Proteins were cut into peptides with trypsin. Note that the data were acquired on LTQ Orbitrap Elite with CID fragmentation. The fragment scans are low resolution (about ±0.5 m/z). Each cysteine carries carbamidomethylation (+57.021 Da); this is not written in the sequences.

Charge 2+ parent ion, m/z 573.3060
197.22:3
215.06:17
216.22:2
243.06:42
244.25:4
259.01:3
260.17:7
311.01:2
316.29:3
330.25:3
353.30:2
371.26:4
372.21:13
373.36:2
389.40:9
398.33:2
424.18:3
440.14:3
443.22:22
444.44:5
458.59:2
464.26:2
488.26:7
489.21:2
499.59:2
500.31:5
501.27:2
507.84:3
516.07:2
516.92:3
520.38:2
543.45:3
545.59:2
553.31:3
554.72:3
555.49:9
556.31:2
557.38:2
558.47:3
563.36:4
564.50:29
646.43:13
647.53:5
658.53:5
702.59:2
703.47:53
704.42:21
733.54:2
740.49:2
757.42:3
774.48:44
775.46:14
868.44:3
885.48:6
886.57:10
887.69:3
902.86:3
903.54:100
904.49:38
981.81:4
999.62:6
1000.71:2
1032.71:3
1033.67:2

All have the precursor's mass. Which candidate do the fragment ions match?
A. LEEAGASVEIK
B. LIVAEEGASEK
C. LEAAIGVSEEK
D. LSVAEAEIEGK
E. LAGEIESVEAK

A, peptide LEEAGASVEIK. Series b and y, matched ions: 17 for A, 4 for B, 6 for C, 8 for D and 6 for E.

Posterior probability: 0.99
Peak annotations:
- a2, 215.06
- b2, 243.06
- y2, 260.17
- y3-H2O, 371.26
- b3, 372.21
- b3 M+1, 373.36
- y3, 389.40
- b4, 443.22
- y4, 488.26
- y4 M+1, 489.21
- b5, 500.31
- y10++, 516.92
- b6-H2O, 553.31
- prec-H2O++, 564.50
- y6, 646.43
- y6 M+1, 647.53
- b7, 658.53
- y7, 703.47
- y7 M+1, 704.42
- y8, 774.48
- y8 M+1, 775.46
- b9-H2O, 868.44
- y9-H2O, 885.48
- b9 or y9-NH3, 886.57
- y9, 903.54
- y9 M+1, 904.49
- b10, 999.62
- b10 M+1, 1000.71
- y10, 1032.71
- y10 M+1, 1033.67